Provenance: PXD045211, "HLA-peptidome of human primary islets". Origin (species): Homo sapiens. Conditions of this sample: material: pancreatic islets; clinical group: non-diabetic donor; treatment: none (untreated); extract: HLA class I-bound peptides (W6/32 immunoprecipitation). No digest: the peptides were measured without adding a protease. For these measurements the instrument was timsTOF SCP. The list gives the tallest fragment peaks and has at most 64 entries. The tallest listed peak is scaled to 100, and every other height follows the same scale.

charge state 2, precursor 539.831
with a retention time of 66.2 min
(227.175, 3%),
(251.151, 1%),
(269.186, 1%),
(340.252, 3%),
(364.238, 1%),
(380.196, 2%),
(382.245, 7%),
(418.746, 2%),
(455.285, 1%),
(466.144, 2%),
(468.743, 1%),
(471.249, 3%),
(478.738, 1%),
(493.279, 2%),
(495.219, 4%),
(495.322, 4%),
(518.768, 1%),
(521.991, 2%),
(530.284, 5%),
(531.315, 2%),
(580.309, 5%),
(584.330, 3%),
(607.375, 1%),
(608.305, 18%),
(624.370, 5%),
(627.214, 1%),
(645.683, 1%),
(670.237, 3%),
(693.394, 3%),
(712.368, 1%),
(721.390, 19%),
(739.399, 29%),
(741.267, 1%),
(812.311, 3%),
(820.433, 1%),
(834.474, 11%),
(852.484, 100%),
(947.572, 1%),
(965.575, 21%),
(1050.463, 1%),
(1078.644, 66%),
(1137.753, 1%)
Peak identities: 227.175 b2, 251.151 int(IH), 364.238 y3-H2O, 380.196 int(EIH), 382.245 y3, 455.285 b4, 471.249 int(ILDE), 493.279 int(EIHL), 495.219 int(DEIH), 495.322 y4, 531.315 precursor-NH3 2+, 584.330 b5, 624.370 y5, 721.390 y6-H2O, 739.399 y6, 834.474 b7, 852.484 y7, 947.572 b8, 965.575 y8, 1078.644 precursor
Best candidate: IILDEIHLL (90%); alternatively LIIDEIHLL (5%)
Modified residues: none
Formula: C51H87N11O14
Theoretical neutral mass: 1077.6434 Da
Matched intensity: 83%
Bonds covered: 8 of 8
Measured neutral mass: 1077.647 Da
Residues whose order the peaks leave open: none